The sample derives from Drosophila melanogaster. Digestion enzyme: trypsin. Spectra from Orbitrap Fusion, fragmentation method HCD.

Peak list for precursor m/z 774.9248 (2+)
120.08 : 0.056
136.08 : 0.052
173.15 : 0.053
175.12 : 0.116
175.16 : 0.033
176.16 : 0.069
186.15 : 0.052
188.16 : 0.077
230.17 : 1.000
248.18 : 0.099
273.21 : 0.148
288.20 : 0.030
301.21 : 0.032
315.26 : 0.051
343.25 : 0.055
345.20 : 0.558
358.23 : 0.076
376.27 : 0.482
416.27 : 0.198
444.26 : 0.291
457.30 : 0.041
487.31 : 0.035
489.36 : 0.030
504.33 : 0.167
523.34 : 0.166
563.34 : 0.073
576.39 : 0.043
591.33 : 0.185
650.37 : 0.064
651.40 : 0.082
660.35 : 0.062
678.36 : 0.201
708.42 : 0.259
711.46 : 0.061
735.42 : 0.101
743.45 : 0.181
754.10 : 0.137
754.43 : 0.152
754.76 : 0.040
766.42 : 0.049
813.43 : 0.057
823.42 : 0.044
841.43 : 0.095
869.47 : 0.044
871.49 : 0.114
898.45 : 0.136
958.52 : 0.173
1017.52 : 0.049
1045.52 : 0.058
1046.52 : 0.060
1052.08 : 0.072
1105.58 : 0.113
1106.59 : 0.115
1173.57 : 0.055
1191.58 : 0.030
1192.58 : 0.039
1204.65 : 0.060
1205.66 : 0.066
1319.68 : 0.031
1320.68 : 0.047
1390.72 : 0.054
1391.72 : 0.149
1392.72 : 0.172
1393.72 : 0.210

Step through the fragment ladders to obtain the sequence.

The neutral mass of the precursor (m/z 774.9248, 2+) is 1547.835 Da.

Stepping through the y ions from the C-terminus, beginning from water plus a proton (19.018):
y1 376.27: +357.25 = K(+229.16)
y2 504.33: +128.06 = Q
y3 651.40: +147.07 = F
y4 708.42: +57.02 = G
y5 871.49: +163.07 = Y
y6 958.52: +87.03 = S
y7 1105.58: +147.06 = F
y8 1204.65: +99.07 = V
Delta (MH+ - last y): 344.19 = D with the terminal +229.16

b series (read from the N-terminus; start 1.007, a proton):
b1 345.20: +344.19 = D with the terminal +229.16
b2 444.26: +99.06 = V
b3 591.33: +147.07 = F
b4 678.36: +87.03 = S
b5 841.43: +163.07 = Y
b6 898.45: +57.02 = G
b7 1045.52: +147.07 = F
b8 1173.57: +128.05 = Q
Last b ion to MH+ minus water: 357.26 = K(+229.16)

[+229.1629]-DVFSYGFQK[+229.1629] matches; calculated mass 1547.839 Da.

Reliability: 99%
Fragment annotation: y1 at 376.27 | y2 at 504.33 | y3 at 651.40 | y4 at 708.42 | y5 at 871.49 | y6 at 958.52 | y7 at 1105.58 | y8 at 1204.65 | b1 at 345.20 | b2 at 444.26 | b3 at 591.33 | b4 at 678.36 | b5 at 841.43 | b6 at 898.45 | b7 at 1045.52 | b8 at 1173.57 | y2-NH3 at 487.31 | b4-H2O at 660.35 | b5-H2O at 823.42 | a2 at 416.27 | a3 at 563.34 | a4 at 650.37 | a5 at 813.43 | a7 at 1017.52 | F immonium at 120.08 | Y immonium at 136.08 | tag ion at 230.17 | b7 isotope at 1046.52 | y7 isotope at 1106.59 | y8 isotope at 1205.66